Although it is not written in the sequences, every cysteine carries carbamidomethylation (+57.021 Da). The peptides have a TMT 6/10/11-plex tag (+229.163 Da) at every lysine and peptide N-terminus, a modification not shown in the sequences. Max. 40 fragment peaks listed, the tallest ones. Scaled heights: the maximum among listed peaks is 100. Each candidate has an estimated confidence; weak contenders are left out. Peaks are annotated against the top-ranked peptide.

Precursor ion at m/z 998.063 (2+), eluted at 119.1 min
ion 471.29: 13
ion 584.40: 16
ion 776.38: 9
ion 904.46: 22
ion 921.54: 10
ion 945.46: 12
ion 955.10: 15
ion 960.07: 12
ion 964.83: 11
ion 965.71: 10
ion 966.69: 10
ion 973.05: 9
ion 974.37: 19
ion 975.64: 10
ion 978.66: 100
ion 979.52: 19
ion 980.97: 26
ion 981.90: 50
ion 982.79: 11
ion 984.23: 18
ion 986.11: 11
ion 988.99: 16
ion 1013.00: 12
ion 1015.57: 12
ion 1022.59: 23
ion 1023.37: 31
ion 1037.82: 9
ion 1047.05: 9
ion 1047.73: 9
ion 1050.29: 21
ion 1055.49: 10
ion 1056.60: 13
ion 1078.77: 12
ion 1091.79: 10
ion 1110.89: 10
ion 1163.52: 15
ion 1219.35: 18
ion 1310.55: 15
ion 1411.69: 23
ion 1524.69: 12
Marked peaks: y(11) (1411.69), y(7) (904.46), b(4) (584.40), p-H2O 2+ (988.99), y(10) (1310.55), y(9) (1163.52), b(3) (471.29), y(12) (1524.69), y(5) (776.38)
Top hit: AGILTFCVGASQANK
How sure: 90%
Calculated mass: 1994.1025 Da | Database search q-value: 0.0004 | Species: Homo sapiens

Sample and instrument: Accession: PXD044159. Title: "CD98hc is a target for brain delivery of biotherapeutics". Source organism: Homo sapiens. The digest was prepared with trypsin. Instrument = Orbitrap Fusion; fragmentation = CID. Expect fragment mass errors of up to 0.5 m/z.